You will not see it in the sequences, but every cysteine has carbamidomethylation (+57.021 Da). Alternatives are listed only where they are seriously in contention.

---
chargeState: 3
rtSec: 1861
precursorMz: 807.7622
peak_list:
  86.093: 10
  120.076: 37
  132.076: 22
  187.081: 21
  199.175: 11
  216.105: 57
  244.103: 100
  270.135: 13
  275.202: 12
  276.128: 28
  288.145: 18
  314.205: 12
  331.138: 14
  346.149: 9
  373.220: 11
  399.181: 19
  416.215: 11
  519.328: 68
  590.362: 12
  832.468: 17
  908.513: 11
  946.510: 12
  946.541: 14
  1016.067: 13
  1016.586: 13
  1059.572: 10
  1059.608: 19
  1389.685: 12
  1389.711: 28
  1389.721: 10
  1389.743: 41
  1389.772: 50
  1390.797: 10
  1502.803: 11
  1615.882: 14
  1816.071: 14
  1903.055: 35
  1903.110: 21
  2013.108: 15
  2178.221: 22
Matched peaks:
- 275.202: y_2
- 519.328: y_4
- 590.362: y_5
- 832.468: y_7
- 946.510: y_8
- 1059.608: y_9
- 1389.721: y_12
- 1502.803: y_13
- 1615.882: y_14
- 908.513: y_16^2
- 1903.055: y_17
- 1016.067: y_18^2
- 2013.108: y_18-H2O
- 314.205: internal SLL
- 416.215: internal QSSL
- 86.093: Imm-L/I
Hits:
  GWFQSSLLIGCILNNQAPFKK - 50%
  GWFQSSLLLGCILNNQAPFKK - 50%
Leucine and isoleucine cannot be told apart here.

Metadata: Sample details: organism: Helicobacter pylori. Protease used: trypsin.